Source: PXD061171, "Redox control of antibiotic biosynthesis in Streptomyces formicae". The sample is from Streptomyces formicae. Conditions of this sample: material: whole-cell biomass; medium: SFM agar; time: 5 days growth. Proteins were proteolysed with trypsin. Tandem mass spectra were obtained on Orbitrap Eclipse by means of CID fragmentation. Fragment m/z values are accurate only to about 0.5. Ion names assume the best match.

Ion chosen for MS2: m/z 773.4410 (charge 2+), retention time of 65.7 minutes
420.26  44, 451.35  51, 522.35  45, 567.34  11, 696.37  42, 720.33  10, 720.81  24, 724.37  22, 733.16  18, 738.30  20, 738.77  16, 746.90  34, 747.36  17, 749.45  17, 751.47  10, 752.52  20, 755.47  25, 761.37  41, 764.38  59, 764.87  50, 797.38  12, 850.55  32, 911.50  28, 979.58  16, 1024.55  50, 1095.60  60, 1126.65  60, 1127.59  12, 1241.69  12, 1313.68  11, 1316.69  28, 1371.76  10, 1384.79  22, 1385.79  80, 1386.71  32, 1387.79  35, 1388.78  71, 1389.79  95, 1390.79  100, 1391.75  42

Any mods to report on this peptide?
Yes, the following: a TMTpro tag on the N-terminus and a TMTpro tag on K8.

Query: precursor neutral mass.
First m/z − 1.00728, then × 2: 1544.867 Da.

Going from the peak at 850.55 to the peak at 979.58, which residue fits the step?
Delta = 129.03; match: glutamate (E) (residue mass 129.04).

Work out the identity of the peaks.
y1 +K[TMTpro] = 451.35; y2 +A = 522.35; y4 +NL = 749.45; y5 +T = 850.55; y6 +E = 979.58; y7 +F = 1126.65; b1 +[TMTpro]-D = 420.26; b2 +F = 567.34; b3 +E = 696.37; b4 +T = 797.38; b5 +N = 911.50; b6 +L = 1024.55; b7 +A = 1095.60; precursor-18^2+ = 764.38; y7 13C = 1127.59

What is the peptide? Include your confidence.
[TMTpro]-DFETNLAK[TMTpro], probability 0.99

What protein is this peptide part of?
Cellulose-binding protein (J4032_07335, A0ABY3WIB8), residues 176 to 183 (other genes whose proteins hold it: 1).